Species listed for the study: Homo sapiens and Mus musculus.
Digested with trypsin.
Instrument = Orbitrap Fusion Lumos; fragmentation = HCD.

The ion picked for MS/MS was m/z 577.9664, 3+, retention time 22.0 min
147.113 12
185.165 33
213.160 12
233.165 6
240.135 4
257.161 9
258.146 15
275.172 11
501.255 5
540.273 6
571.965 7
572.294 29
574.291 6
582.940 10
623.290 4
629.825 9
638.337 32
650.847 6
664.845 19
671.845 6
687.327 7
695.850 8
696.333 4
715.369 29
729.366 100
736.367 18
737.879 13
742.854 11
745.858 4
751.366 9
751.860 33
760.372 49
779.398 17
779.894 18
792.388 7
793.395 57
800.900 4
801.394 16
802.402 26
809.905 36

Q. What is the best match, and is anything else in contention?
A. LVEDLRTRESEEQK
Confidence: 0.99

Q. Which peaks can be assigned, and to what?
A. 147.113 -> y1; 275.172 -> y2; 638.337 -> y10^2+; 695.850 -> y11^2+; 760.372 -> y12^2+; 809.905 -> y13^2+; 540.273 -> y13^3+; 213.160 -> b2; 664.845 -> b11^2+; 729.366 -> b12^2+; 793.395 -> b13^2+; 257.161 -> y2-H2O; 258.146 -> y2-NH3; 629.825 -> y10-NH3^2+; 751.366 -> y12-H2O^2+; 751.860 -> y12-NH3^2+; 800.900 -> y13-H2O^2+; 801.394 -> y13-NH3^2+; 185.165 -> a2; 571.965 -> parent-H2O^3+; 572.294 -> parent-NH3^3+